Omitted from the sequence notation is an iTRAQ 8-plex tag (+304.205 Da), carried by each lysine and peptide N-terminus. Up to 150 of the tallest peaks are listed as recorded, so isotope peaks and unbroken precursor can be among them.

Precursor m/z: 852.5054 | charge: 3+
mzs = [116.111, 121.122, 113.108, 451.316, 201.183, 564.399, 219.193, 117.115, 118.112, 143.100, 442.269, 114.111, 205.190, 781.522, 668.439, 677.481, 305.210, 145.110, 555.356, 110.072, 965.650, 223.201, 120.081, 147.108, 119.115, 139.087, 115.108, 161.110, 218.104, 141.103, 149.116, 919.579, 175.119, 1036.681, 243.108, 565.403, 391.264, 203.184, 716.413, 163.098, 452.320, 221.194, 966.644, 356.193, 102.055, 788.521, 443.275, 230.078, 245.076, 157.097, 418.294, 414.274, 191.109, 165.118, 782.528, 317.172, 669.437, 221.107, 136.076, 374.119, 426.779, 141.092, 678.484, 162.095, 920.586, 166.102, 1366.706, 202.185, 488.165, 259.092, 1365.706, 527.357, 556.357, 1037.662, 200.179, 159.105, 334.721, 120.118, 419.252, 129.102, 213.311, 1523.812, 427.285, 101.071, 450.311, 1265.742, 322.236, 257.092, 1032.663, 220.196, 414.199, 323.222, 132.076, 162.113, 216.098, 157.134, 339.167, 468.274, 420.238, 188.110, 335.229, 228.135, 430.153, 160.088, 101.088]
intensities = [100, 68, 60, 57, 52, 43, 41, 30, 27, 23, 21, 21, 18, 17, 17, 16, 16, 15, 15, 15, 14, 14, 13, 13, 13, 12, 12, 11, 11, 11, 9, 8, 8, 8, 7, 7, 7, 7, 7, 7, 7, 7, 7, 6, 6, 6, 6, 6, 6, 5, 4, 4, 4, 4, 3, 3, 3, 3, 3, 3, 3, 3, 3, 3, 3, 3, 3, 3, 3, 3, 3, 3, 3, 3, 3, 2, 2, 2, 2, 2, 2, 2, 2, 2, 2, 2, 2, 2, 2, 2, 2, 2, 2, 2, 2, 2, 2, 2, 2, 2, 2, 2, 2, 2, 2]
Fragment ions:
116.111  tag reporter
121.122  tag reporter
113.108  tag reporter
451.316  y1
564.399  y2
117.115  tag reporter
118.112  tag reporter
442.269  b1
114.111  tag reporter
781.522  b4
668.439  b3
677.481  y3
305.210  intact tag
555.356  b2
110.072  immonium H
965.650  b6
119.115  tag reporter
115.108  tag reporter
919.579  y5
1036.681  b7
565.403  y2 13C
391.264  b4 2+
452.320  y1 13C
356.193  internal LNQ
102.055  immonium E
788.521  y4-NH3
443.275  b1 13C
414.274  a1
782.528  b4 13C
669.437  b3 13C
374.119  internal DEE
426.779  b5 2+
678.484  y3 13C
920.586  y5 13C
527.357  a2
556.357  b2 13C
334.721  b3 2+
120.118  tag reporter
1523.812  b11
427.285  b5 2+ 13C
101.071  immonium Q
1265.742  b9
1032.663  y6
414.199  internal IAND
430.153  internal ANDE
Best candidate: HILLAIANDEELNQLLK
Confidence: firm
Formula: C101[13C]14H195N29[15N]2O33 | Precursor mass error: -0.0 ppm | Share of listed intensity explained: 63% | Bonds covered: 13 of 16 | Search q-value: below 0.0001 | Measured neutral mass: 2554.494 Da | Order taken from the database: N8-D9, N13-Q14

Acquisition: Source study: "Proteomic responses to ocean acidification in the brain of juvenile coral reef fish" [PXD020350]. This sample is of Acanthochromis polyacanthus origin. Recorded for this sample: material: whole brain; time: juvenile, 5 weeks old; extract: protein, tryptic peptides, SCX fractionated; mixed channels: control and elevated CO2 (short-term, long-term, inter-generational) for sensitive and tolerant parental phenotypes. Proteolysis was carried out with trypsin. Instrument for these spectra: Q Exactive HF.